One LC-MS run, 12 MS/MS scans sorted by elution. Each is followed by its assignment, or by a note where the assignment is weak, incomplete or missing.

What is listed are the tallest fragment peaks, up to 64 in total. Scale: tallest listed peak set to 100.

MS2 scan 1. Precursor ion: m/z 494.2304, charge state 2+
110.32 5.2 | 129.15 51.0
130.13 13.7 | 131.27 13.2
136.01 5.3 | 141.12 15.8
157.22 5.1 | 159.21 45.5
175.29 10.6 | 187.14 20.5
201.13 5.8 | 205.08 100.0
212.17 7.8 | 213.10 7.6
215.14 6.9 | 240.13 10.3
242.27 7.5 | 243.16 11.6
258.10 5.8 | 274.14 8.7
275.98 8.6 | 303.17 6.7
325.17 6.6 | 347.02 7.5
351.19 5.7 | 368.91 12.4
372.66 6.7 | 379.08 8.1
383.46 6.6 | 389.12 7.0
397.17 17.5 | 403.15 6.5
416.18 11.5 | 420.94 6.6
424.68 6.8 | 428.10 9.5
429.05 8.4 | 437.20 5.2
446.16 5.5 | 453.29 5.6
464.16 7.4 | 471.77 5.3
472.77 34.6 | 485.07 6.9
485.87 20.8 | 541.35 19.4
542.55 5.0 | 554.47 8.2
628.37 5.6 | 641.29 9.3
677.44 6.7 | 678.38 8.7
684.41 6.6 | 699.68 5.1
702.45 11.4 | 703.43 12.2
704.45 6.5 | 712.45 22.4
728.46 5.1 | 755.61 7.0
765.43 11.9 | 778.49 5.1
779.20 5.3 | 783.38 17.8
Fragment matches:
205.08 y2 +N[Deamidated]A
275.98 y3 +A
347.02 y4 +A
728.46 y7 +HPF
159.21 b2 +SA
397.17 b4 +TH
641.29 b6 +PF
712.45 b7 +A
783.38 b8 +A
187.14 y2-18
258.10 y3-18
141.12 b2-18
379.08 b4-18
765.43 b8-18
Sequences that fit:
1. SATHPFAAN[Deamidated]A (confidence 95%)

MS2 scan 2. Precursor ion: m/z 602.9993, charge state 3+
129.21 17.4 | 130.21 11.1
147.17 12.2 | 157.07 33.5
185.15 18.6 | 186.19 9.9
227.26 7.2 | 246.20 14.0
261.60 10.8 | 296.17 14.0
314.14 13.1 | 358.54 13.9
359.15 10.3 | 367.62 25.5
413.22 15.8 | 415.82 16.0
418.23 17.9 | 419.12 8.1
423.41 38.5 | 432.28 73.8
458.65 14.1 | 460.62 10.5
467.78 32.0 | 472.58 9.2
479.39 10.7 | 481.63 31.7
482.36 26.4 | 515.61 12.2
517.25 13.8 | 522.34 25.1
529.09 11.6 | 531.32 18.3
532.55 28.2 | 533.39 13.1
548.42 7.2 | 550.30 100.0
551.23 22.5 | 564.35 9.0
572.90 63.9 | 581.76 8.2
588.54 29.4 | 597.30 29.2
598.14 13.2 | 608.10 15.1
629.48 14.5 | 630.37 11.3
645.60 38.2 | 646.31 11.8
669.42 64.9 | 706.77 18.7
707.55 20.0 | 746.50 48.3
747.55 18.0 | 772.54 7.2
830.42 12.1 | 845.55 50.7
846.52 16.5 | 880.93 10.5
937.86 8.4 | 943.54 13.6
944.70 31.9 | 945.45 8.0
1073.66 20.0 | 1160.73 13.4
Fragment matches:
147.17 y1 +K
246.20 y2 +V
645.60 y6
746.50 y7 +T
845.55 y8 +V
423.41 y8^2
944.70 y9 +V
1073.66 y10 +E
1160.73 y11 +S
413.22 b3 +[Carbamyl]-RVN
550.30 b4 +H
432.28 b7^2 +PSE
481.63 b8^2 +V
531.32 b9^2 +V
581.76 b10^2 +T
572.90 b10-18^2
772.54 b14-18^2
548.42 b15-18^3
522.34 a4 or b9-18^2
629.48 y12^2 or b11-18^2
597.30 precursor-18^3
551.23 b4+i
747.55 y7+i
846.52 y8+i
Sequences that fit:
1. [Carbamyl]-RVNHPSEVVTIGQTVK (confidence 45%)

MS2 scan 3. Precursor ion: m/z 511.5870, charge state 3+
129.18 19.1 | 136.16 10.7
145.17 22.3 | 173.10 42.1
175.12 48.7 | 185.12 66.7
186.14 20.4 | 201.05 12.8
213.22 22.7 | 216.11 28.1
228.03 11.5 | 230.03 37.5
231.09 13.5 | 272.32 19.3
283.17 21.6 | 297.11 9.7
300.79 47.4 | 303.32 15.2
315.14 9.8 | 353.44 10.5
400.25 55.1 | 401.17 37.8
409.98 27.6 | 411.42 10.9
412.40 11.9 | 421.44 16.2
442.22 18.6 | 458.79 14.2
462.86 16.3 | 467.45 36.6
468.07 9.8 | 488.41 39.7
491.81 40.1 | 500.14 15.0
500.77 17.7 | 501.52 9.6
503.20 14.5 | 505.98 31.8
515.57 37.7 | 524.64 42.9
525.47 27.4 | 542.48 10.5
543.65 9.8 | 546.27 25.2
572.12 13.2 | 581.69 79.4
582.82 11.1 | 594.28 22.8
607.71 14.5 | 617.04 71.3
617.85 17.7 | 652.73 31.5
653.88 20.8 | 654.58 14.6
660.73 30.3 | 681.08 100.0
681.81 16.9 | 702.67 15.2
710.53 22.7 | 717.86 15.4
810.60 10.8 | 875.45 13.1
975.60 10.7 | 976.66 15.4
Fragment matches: nothing assigned
Sequences that fit: no confident match

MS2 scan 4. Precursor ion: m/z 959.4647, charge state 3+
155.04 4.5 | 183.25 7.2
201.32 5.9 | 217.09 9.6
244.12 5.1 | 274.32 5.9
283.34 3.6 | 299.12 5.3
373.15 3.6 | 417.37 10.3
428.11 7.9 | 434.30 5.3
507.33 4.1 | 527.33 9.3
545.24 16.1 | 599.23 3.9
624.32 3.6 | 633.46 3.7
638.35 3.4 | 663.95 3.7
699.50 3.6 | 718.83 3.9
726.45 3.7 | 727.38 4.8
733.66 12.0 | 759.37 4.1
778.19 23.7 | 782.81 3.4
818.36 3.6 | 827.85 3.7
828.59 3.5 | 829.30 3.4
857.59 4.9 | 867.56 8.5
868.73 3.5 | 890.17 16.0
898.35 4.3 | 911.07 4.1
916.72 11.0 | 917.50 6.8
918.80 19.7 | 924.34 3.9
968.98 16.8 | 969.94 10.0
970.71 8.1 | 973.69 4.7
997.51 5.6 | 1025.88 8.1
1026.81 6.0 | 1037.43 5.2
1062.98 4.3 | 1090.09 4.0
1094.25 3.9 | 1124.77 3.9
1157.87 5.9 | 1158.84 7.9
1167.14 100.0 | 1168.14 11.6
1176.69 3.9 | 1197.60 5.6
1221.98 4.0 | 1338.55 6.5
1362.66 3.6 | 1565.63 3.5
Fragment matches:
244.12 y2 +PK
1197.60 y11
733.66 y14^2 +GPN[Deamidated]
890.17 y17^2 +PTN
918.80 y18^2 +G
968.98 y19^2 +T
1025.88 y20^2 +L
778.19 y23^3 +PGQ
201.32 b2 +VT
417.37 b4 +DT
545.24 b5 +Q
699.50 b7 +PG
183.25 b2-18
527.33 b5-18
Sequences that fit:
1. VTDTQPGQLTGPTNGPN[Deamidated]GPRADAEWAPK (confidence 45%)
2. VTDTQPGQLTGPTN[Deamidated]GPNGPRADAEWAPK (confidence 40%)
The fragments leave the site open.

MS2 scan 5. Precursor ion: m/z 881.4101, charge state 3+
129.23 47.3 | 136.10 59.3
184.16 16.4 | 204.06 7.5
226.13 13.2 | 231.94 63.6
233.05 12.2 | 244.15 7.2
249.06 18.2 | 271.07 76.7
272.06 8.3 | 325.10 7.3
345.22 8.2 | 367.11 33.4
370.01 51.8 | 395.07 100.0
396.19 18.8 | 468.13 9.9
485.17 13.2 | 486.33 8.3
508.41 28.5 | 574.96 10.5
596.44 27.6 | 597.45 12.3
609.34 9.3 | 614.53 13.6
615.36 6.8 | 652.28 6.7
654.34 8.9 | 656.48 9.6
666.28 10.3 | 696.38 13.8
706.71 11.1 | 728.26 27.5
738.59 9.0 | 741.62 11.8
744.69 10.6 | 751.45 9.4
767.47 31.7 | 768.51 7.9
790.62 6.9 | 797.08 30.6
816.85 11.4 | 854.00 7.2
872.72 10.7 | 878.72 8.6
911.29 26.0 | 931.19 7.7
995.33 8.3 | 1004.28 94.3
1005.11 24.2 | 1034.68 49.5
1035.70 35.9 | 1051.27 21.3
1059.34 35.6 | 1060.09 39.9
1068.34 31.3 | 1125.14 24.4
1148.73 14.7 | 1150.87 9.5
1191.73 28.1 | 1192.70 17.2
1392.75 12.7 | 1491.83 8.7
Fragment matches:
741.62 y7
878.72 y8 +H
1191.73 y11 +PDT
596.44 y11^2
797.08 y15^2
911.29 y17^2 +DI
1004.28 y19^2 +GE
1068.34 y20^2 +Q
231.94 b2 +[Carbamyl]-GM
395.07 b3 +Y
129.23 y1-18
244.15 y5-18^2
204.06 a2
367.11 a3
508.41 b4 or y14^3
136.10 Y immonium
396.19 b3+i
1192.70 y11+i
Sequences that fit:
1. [Carbamyl]-GMYIQGEDIAQSDPDTHHVTSGLK (confidence 40%)

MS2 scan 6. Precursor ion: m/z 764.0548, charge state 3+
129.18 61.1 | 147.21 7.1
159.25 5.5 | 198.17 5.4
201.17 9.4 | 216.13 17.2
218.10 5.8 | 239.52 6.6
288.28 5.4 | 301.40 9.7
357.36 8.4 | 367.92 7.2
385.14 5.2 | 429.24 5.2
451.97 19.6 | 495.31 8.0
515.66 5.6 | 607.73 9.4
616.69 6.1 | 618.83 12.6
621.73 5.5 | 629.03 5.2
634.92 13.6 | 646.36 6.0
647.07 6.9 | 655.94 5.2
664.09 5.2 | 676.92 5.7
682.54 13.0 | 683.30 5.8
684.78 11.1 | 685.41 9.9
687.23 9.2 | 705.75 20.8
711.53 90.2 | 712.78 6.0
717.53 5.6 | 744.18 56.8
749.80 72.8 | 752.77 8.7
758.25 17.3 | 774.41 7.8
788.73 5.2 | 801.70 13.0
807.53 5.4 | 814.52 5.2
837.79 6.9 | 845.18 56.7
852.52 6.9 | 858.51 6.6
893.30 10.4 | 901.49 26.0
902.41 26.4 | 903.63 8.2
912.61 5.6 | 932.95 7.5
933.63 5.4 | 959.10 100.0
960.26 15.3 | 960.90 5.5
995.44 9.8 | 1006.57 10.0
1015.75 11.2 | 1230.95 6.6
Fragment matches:
147.21 y1 +K
218.10 y2 +A
717.53 y7
774.41 y8 +G
902.41 y9 +K
451.97 y9^2
1015.75 y10 +L
1230.95 y12 +NT
744.18 y15^2 +ANA
801.70 y16^2 +D
845.18 y17^2 +S
901.49 y18^2 +L
959.10 y19^2 +D
495.31 b9^2
129.18 y1-18
201.17 y2-17
357.36 b3-17
858.51 b8-17
758.25 precursor-18^3
Sequences that fit:
1. DSK[Carbamyl]DLSDANANTLKGVVEATAK (confidence 70%)
2. [Carbamyl]-DSKDLSDANANTLKGVVEATAK (confidence 15%)
The fragments leave the site open.

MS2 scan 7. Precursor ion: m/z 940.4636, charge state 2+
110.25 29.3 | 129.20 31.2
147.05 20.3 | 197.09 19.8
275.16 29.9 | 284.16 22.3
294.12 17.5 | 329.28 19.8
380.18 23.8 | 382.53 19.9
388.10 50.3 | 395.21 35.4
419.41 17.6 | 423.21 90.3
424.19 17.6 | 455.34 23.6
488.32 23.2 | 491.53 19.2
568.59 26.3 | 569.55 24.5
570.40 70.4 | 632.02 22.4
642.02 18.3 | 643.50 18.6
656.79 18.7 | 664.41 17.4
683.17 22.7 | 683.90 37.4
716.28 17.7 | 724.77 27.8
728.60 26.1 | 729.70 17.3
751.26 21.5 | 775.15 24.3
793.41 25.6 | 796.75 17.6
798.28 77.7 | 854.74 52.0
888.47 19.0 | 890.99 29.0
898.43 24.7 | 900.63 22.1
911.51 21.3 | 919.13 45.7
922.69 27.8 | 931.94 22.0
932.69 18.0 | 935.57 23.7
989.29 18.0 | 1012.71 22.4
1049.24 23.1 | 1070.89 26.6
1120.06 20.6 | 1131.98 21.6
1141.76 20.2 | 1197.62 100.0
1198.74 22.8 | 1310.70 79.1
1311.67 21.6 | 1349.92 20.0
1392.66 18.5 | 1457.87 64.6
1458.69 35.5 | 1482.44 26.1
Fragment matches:
147.05 y1 +K
664.41 y6
898.43 y8 +AY
1197.62 y11 +GNQ
1310.70 y12 +I
1457.87 y13 +F
798.28 y14^2 +H
423.21 b3 +[Carbamyl]-EIH
570.40 b4 +F
683.17 b5 +I
129.20 y1-18
395.21 a3
854.74 y15^2 or b7
110.25 H immonium
424.19 b3+i
1198.74 y11+i
1311.67 y12+i
1458.69 y13+i
Sequences that fit:
1. [Carbamyl]-EIHFIGNQAYSESTLK (confidence 85%)

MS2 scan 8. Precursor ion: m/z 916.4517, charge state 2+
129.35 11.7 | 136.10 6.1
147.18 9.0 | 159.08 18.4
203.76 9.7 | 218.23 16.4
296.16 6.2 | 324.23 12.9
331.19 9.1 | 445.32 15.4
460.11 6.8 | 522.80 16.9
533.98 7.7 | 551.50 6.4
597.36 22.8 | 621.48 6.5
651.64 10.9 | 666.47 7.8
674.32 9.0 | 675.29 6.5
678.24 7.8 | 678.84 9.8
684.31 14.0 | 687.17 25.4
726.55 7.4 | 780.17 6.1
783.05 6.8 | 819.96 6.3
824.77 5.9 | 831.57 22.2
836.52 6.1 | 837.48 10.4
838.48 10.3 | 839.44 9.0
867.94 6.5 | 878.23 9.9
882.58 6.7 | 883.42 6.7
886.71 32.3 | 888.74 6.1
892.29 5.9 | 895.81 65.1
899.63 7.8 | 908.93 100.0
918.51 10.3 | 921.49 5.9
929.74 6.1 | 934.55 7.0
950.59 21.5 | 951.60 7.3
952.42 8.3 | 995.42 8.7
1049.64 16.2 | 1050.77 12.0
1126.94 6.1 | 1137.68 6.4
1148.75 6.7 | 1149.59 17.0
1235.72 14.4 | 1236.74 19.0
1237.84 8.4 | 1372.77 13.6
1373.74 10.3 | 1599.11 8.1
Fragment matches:
147.18 y1 +K
218.23 y2 +A
331.19 y3 +L
445.32 y4 +N
674.32 y6 +ND
837.48 y7 +Y
950.59 y8 +I
1049.64 y9 +V
1148.75 y10 +V
1235.72 y11 +S
1372.77 y12 +H
687.17 y12^2
780.17 y13^2 +W
460.11 b3 +[Carbamyl]-TEW
597.36 b4 +H
684.31 b5 +S
882.58 b7 +VV
995.42 b8 +I
666.47 b5-18
136.10 Y immonium
159.08 W immonium
951.60 y8+i
1050.77 y9+i
1373.74 y12+i
Sequences that fit:
1. [Carbamyl]-TEWHSVVIYNDNLAK (confidence 85%)

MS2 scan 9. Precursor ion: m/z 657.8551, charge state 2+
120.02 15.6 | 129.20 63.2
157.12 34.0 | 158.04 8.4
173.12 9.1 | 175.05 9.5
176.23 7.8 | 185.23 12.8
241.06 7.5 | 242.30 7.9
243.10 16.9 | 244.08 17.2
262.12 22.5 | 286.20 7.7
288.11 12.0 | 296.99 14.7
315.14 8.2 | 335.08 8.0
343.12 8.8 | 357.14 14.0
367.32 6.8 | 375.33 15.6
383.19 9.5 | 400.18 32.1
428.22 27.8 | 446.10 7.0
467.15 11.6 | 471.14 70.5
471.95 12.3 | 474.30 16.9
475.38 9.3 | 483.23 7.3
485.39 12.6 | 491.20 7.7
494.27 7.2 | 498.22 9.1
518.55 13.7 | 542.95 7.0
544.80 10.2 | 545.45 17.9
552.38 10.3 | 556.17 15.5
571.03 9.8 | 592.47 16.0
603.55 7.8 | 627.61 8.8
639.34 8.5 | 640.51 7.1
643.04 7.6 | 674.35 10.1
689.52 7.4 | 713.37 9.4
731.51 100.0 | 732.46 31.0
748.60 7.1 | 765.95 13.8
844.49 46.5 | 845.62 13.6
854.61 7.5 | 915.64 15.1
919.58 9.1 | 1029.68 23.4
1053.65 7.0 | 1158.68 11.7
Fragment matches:
175.05 y1 +R
262.12 y2 +S
375.33 y3 +I
474.30 y4 +V
545.45 y5 +A
674.35 y6 +E
731.51 y7 +G
844.49 y8 +L
915.64 y9 +A
1029.68 y10 +N
1158.68 y11 +E
157.12 b1 +[Carbamyl]-I
286.20 b2 +E
400.18 b3 +N
471.14 b4 +A
1053.65 b10
244.08 y2-18
713.37 y7-18
383.19 b3-17
129.20 a1
471.95 b4+i
732.46 y7+i
845.62 y8+i
Sequences that fit:
1. [Carbamyl]-IENALGEAVISR (confidence 90%)

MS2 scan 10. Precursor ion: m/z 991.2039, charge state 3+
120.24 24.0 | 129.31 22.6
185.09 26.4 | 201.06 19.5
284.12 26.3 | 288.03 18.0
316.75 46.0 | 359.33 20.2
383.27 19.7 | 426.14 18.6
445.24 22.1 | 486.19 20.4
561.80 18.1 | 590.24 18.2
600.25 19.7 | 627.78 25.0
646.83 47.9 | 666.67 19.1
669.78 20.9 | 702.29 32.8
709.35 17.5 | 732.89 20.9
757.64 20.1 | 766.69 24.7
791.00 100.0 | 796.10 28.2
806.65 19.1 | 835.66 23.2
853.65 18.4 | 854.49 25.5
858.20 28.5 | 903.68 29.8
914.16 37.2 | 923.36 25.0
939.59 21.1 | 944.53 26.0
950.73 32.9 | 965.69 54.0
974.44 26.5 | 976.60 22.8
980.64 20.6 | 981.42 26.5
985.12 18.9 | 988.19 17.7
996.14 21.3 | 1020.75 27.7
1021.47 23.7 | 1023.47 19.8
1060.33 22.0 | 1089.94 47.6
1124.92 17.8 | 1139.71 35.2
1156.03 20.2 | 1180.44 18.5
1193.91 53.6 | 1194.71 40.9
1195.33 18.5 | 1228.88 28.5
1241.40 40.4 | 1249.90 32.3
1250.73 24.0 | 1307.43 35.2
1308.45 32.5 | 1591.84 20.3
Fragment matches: nothing assigned
Sequences that fit: no peptide assigned

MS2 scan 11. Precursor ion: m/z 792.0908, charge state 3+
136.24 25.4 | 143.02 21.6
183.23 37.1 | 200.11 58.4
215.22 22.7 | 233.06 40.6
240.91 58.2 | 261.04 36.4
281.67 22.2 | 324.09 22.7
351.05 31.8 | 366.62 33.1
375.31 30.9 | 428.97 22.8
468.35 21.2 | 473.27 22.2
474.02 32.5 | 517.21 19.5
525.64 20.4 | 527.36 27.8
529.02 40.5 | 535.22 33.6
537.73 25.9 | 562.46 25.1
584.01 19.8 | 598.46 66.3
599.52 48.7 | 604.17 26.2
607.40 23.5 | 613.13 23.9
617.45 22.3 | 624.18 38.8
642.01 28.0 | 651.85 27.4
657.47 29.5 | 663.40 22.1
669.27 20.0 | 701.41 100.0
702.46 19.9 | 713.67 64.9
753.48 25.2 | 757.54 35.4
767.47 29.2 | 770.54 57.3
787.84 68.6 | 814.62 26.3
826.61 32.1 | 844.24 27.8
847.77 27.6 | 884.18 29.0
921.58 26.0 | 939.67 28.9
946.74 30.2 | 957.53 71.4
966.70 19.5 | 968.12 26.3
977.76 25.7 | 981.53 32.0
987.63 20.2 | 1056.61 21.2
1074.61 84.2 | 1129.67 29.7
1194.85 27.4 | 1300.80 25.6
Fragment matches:
517.21 y5
604.17 y6 +S
701.41 y7 +P
814.62 y8 +I
977.76 y9 +Y
826.61 y15^2
537.73 y10^2 or b9^2
642.01 b11-18^2 or y12-18^2
1056.61 b9-18 or y10-18
1074.61 y10 or b9
1300.80 y12 or b11
136.24 Y immonium
702.46 y7+i
Sequences that fit:
1. [Carbamyl]-GSVC[Carbamidomethyl]YLHLTLLPYIPSAGELK (confidence 25%)

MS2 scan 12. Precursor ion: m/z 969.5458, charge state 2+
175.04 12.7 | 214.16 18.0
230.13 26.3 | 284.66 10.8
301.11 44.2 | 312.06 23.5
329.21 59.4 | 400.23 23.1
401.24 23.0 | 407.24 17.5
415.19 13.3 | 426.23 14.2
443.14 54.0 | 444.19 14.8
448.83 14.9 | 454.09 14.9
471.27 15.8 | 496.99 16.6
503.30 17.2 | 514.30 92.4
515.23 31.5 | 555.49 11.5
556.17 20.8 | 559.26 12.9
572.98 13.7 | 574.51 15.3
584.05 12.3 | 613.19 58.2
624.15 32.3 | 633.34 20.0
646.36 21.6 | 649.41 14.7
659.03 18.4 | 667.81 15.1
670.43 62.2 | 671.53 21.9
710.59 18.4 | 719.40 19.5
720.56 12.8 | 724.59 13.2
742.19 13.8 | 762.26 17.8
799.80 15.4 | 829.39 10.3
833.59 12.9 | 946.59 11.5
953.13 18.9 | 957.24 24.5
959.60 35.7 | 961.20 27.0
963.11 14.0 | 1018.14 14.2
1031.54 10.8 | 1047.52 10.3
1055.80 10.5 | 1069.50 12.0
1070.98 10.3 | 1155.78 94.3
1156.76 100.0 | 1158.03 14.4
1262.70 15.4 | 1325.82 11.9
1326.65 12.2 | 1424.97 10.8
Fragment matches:
175.04 y1 +R
329.21 y3 +PG
556.17 y5 +NI
719.40 y6 +Y
1155.78 y10
1325.82 y12 +GI
1424.97 y13 +V
214.16 b2 +[Carbamyl]-AV
443.14 b4 +ND
514.30 b5 +A
613.19 b6 +V
670.43 b7 +G
426.23 b4-17
415.19 a4
444.19 b4+i
515.23 b5+i
671.53 b7+i
1326.65 y12+i
Sequences that fit:
1. [Carbamyl]-AVNDAVGIPIIIYNIPGR (confidence 90%)

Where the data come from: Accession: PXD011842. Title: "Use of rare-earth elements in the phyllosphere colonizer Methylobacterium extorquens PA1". Sample origin: Methylorubrum extorquens PA1. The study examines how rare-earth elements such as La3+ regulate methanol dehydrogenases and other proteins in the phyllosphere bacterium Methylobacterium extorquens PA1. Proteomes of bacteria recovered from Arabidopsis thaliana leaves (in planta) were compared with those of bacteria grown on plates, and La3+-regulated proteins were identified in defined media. Sample details: strain: PA1; material: bacterial cells. Protein cleavage by trypsin. The fragmentation method was HCD, and the measurements were made on Orbitrap Fusion. Fragment masses are of low resolution, good to about 0.5 m/z.